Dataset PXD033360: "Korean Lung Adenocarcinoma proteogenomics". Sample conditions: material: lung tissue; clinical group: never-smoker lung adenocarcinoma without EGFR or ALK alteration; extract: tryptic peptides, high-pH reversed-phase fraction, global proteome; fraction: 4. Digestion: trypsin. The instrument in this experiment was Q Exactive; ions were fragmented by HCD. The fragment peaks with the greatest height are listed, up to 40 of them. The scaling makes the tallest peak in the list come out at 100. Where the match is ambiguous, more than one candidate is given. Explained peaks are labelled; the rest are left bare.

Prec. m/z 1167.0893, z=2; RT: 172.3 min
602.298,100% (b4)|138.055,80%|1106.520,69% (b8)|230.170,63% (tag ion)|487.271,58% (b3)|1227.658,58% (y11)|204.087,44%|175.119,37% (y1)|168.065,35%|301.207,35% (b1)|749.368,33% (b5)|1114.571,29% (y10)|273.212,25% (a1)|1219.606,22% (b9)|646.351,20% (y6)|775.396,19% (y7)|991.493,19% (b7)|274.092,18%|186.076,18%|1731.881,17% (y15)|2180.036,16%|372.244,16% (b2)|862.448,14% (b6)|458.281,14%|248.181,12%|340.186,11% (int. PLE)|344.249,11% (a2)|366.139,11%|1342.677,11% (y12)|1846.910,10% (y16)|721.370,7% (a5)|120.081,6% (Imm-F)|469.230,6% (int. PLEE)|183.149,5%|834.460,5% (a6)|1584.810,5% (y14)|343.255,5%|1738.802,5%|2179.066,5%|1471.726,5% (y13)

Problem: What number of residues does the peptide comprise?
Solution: Residue count: 19.

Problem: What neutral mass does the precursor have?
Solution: Neutral mass = 2 × (m/z − 1.00728) = 2332.164 Da.

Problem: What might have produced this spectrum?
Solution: (+229.16)-AADDFLEDLPLEETGAIER 99%

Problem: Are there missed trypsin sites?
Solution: None were missed.

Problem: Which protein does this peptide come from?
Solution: Interferon-induced protein 44-like (IFI44L, Q53G44), residues 428 to 446.